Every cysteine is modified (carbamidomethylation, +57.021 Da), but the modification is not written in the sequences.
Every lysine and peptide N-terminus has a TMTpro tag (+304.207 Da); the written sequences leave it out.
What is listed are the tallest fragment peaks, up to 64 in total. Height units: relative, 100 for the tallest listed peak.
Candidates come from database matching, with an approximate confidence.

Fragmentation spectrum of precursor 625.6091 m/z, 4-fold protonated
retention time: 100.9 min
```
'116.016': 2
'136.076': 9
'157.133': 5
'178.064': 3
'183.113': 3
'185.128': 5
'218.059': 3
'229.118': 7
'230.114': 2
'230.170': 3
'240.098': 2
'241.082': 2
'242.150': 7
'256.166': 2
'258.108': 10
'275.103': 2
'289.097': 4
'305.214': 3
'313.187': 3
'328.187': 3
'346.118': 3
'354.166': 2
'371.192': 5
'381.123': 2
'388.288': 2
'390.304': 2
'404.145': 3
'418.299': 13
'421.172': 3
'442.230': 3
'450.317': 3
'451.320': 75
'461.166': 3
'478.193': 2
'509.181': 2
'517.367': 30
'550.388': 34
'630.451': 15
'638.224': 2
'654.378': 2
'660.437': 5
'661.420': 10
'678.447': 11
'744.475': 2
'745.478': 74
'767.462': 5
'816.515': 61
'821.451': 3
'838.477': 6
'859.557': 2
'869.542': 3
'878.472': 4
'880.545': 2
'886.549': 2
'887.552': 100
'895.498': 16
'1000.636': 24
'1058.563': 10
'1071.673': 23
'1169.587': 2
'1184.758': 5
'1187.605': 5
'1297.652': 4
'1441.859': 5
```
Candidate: LVLDAALALQEYGCQVK, probability 99%
Mods: only the fixed ones | Formula: C100[13C]14H189N23[15N]4O32S | Calculated monoisotopic mass: 2498.4064 Da | Precursor error: +0.4 ppm | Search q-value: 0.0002 | Organism: Rattus norvegicus | Neutral mass: 2498.407 Da
Peaks accounted for: {"451.32": "y1", "550.39": "y2", "678.45": "y3", "838.48": "y4", "895.50": "y5", "1058.56": "y6", "1187.61": "y7", "418.30": "b1", "517.37": "b2", "630.45": "b3", "745.48": "b4", "816.52": "b5", "887.55": "b6", "1000.64": "b7", "1071.67": "b8", "1184.76": "b9", "1441.86": "b11", "660.44": "y3-H2O", "661.42": "y3-NH3", "821.45": "y4-NH3", "878.47": "y5-NH3", "1169.59": "y7-H2O", "1297.65": "y8-H2O", "869.54": "b6-H2O", "390.30": "a1", "859.56": "a6", "157.13": "internal-AL-CO", "185.13": "internal-AL", "218.06": "internal-GC", "229.12": "internal-LD", "230.11": "internal-QE-CO", "240.10": "internal-QE-H2O", "242.15": "internal-LQ", "256.17": "internal-AAL", "258.11": "internal-QE", "289.10": "internal-CQ", "313.19": "internal-ALQ", "328.19": "internal-VLD", "346.12": "internal-GCQ", "371.19": "internal-LQE", "381.12": "internal-YGC", "421.17": "internal-QEY", "442.23": "internal-ALQE", "478.19": "internal-QEYG", "509.18": "internal-YGCQ", "136.08": "Y immonium", "305.21": "tag ion"}

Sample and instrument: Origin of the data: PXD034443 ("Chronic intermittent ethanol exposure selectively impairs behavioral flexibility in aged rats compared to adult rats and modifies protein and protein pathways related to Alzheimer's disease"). The sample originates from Rattus norvegicus. Conditions of this sample: material: hippocampus; time: young adult (8 weeks old at start); tmt mix: ethanol gavage and water gavage rats; fraction: 14. For digestion, trypsin was used. The instrument was Q Exactive HF.